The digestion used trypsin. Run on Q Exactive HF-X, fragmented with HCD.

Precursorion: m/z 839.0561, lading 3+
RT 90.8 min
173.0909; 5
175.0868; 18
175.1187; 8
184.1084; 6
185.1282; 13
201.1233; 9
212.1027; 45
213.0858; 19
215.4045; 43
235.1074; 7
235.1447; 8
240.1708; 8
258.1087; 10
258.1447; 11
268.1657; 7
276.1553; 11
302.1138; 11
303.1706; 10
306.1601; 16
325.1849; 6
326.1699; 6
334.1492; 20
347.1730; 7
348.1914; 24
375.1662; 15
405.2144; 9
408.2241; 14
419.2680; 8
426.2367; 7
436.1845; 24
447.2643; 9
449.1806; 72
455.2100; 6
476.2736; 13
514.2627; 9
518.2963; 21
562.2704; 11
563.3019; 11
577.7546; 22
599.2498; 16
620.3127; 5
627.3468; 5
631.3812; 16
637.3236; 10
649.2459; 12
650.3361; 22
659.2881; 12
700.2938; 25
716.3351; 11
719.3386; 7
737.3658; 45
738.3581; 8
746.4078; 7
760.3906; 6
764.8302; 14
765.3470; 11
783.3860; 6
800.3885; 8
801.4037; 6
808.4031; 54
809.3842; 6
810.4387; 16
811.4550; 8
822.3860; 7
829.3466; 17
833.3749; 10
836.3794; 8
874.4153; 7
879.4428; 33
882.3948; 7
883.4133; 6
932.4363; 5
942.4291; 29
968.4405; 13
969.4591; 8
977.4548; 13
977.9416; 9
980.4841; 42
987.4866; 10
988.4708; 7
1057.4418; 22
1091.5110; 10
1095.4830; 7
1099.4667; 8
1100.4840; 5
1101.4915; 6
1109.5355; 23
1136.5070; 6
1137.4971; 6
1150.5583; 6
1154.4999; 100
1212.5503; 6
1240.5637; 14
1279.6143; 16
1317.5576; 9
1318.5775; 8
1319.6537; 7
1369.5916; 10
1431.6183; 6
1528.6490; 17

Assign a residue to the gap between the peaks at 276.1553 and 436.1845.
Spacing 160.0292 -> cysteine (C) with carbamidomethylation, residue mass 160.0306.

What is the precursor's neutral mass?
(m/z − 1.00728) × 3 = 2514.146 Da.

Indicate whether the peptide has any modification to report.
Affirmative: carbamidomethylation on C19.

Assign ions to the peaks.
- y2 +EK, 276.1553
- y3 +C(+57.02), 436.1845
- y4 +Y, 599.2498
- y5 +T, 700.2938
- y6 +E, 829.3466
- y7 +L, 942.4291
- y8 +D, 1057.4418
- y9 +P, 1154.4999
- y9(2+), 577.7546
- y10 +Y, 1317.5576
- y10(2+), 659.2881
- y11 +N, 1431.6183
- y12 +P, 1528.6490
- y12(2+), 764.8302
- y17(2+), 977.4548
- y19(2+) +DL, 1091.5110
- b2 +FW, 334.1492
- b3 +D, 449.1806
- b4 +L, 562.2704
- b6 +PG, 716.3351
- b9 +IGT, 987.4866
- y2-18, 258.1447
- y9-18, 1136.5070
- y9-17, 1137.4971
- y17-18(2+), 968.4405
- a2, 306.1601
- parent-17(3+), 833.3749
- internal LPG, 268.1657
- internal PGIG, 325.1849
- internal DLP, 326.1699
- internal PNY, 375.1662
- internal PGIGT, 426.2367
- internal PDLE, 455.2100

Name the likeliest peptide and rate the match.
FWDLPGIGTPNYPDLETYC(+57.02)EK [0.99]

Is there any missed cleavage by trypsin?
Zero missed sites.